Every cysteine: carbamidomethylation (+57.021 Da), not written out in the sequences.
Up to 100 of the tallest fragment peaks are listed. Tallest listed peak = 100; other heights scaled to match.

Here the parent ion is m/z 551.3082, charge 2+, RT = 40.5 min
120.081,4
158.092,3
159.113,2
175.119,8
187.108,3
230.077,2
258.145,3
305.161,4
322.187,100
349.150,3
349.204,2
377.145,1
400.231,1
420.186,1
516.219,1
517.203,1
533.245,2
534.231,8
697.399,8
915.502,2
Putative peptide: SVAFPSLPAGR (prob. 0.99)
Modifications: none; Chemical formula: C50H80N14O14; Monoisotopic mass: 1100.5978 Da; Share of listed intensity explained: 22%; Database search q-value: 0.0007; Order taken from the database: S1-V2, P5-L7, P8-G10
Assigned peaks:
imm F: 120.081
y_1-NH3: 158.092
a_2: 159.113
y_1: 175.119
b_2: 187.108
b_3: 258.145
y_7^2: 349.204
y_4: 400.231
y_7: 697.399
y_9: 915.502

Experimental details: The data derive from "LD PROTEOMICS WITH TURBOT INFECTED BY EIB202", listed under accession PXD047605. The sample was sourced from Scophthalmus maximus. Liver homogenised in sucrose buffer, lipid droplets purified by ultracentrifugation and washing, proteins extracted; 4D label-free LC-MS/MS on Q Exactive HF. Sample conditions: material: liver lipid droplets; time: 48 hours post-injection; treatment: PBS injection (control). Digestion enzyme: trypsin. Fragmentation by HCD; spectra measured on Q Exactive HF.